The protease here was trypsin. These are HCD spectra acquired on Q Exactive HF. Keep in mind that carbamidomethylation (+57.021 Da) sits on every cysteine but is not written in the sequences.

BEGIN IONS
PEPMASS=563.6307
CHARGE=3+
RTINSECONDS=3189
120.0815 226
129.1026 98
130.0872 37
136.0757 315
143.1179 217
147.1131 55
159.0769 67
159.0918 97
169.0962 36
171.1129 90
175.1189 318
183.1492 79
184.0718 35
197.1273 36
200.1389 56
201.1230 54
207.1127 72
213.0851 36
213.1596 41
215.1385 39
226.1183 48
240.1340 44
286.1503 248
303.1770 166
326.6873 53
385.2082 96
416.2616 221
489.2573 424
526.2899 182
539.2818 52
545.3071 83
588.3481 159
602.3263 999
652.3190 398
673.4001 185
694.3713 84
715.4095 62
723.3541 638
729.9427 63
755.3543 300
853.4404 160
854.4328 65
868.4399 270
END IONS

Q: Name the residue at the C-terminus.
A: That is arginine (R).

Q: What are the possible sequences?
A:
1. LGVDPLGGSGIAYWQR [0.99]

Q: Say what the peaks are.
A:
175.12  y_1 +R
303.18  y_2 +Q
489.26  y_3 +W
652.32  y_4 +Y
723.35  y_5 +A
171.11  b_2 +LG
385.21  b_4 +VD
853.44  b_10
286.15  y_2-NH3
143.12  a_2
213.09  int. DP
136.08  imm Y
159.09  imm W

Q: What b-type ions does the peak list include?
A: b2, b4 and b10.

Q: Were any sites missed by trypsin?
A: Missed cleavages: none.

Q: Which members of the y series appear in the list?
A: y1, y2, y3, y4 and y5.